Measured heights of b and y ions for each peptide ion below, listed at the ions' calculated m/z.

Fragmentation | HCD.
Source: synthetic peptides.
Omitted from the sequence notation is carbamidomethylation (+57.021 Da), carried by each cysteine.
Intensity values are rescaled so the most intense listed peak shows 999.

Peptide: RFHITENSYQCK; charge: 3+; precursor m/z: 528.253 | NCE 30
147.113	90	y1
221.121	130	b3^2
277.664	170	b4^2
304.177	20	b2
307.143	210	y2
328.187	340	b5^2
392.709	200	b6^2
400.174	10	y6^2
435.202	100	y3
441.236	999	b3
449.730	220	b7^2
493.246	170	b8^2
515.219	20	y8^2
554.320	230	b4
574.778	20	b9^2
598.265	170	y4
638.807	30	b10^2
655.367	70	b5
685.297	200	y5
784.410	90	b6
799.340	320	y6
898.453	20	b7
928.383	250	y7
985.485	30	b8
1029.431	280	y8
1142.515	20	y9
1148.548	20	b9

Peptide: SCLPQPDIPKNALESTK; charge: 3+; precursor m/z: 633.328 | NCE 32
147.113	40	y1
248.070	999	b2
248.160	40	y2
335.193	90	y3
361.154	150	b3
464.235	40	y4
494.277	110	y9^2
550.819	80	y10^2
577.319	20	y5
648.356	70	y6
656.859	789	y12^2
720.888	30	y13^2
762.399	90	y7
769.415	619	y14^2
825.957	240	y15^2
890.494	10	y8
987.547	450	y9
1100.631	80	y10
1215.658	10	y11
1312.711	519	y12

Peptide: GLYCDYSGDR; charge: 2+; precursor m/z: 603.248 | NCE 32
171.113	130	b2
175.119	190	y1
290.146	20	y2
299.135	10	y5^2
334.176	70	b3
347.167	110	y3
434.199	250	y4
436.664	90	y7^2
518.195	80	y8^2
597.263	599	y5
712.290	799	y6
872.320	999	y7
1035.384	480	y8

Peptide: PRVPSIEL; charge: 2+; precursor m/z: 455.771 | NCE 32
132.102	529	y1
254.161	130	b2
261.145	50	y2
269.161	340	b5^2
325.703	30	b6^2
353.230	90	b3
390.224	50	b7^2
450.282	20	b4
537.314	999	b5
650.398	899	b6
779.441	689	b7
813.483	20	y7

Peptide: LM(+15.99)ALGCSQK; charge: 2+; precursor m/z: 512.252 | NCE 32
147.113	100	y1
261.127	290	b2
275.171	40	y2
332.164	240	b3
362.203	100	y3
445.248	20	b4
455.710	100	y8^2
522.234	60	y4
579.255	440	y5
692.340	290	y6
763.377	999	y7
910.412	120	y8

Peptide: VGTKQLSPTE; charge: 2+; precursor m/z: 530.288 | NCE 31
148.060	330	y1
157.097	100	b2
249.108	240	y2
258.145	30	b3
346.161	999	y3
357.711	50	b7^2
386.240	20	b4
406.237	110	b8^2
433.193	260	y4
456.761	80	b9^2
514.298	80	b5
627.382	240	b6
674.336	10	y6
714.414	659	b7
802.430	40	y7
811.467	20	b8
903.478	50	y8
912.515	90	b9
960.500	110	y9

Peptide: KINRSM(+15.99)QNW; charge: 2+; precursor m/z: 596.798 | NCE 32
205.097	371	y1
242.186	100	b2
319.140	342	y2
356.229	29	b3
373.703	86	b6^2
437.732	314	b7^2
447.199	57	y3
494.753	999	b8^2
512.330	200	b4
599.362	114	b5
746.398	285	b6
837.367	71	y6
874.456	342	b7
951.410	813	y7
988.499	300	b8
1064.494	442	y8

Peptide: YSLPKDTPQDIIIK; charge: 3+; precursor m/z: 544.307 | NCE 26
147.113	40	y1
251.103	180	b2
260.197	40	y2
364.187	10	b3
373.281	20	y3
403.208	20	b7^2
413.755	130	y7^2
486.365	40	y4
573.277	20	b10^2
585.840	50	y10^2
601.392	70	y5
629.819	10	b11^2
634.366	999	y11^2
690.909	480	y12^2
729.451	40	y6
734.424	490	y13^2
805.409	60	b7
826.503	80	y7
927.551	20	y8
1042.578	50	y9
1170.673	10	y10

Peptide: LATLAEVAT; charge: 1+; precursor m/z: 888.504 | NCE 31
185.128	353	b2
286.176	999	b3
399.260	172	b4
470.297	444	b5
599.340	807	b6
698.408	404	b7

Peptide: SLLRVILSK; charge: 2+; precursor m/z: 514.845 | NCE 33
147.113	599	y1
201.123	170	b2
234.145	999	y2
235.658	10	b4^2
285.192	60	b5^2
314.207	20	b3
341.734	60	b6^2
347.229	240	y3
398.276	20	b7^2
414.787	60	y7^2
441.792	20	b8^2
460.313	40	y4
470.309	170	b4
471.329	70	y8^2
559.381	40	y5
569.377	320	b5
682.461	759	b6
715.482	60	y6
795.545	879	b7
828.567	190	y7
882.577	370	b8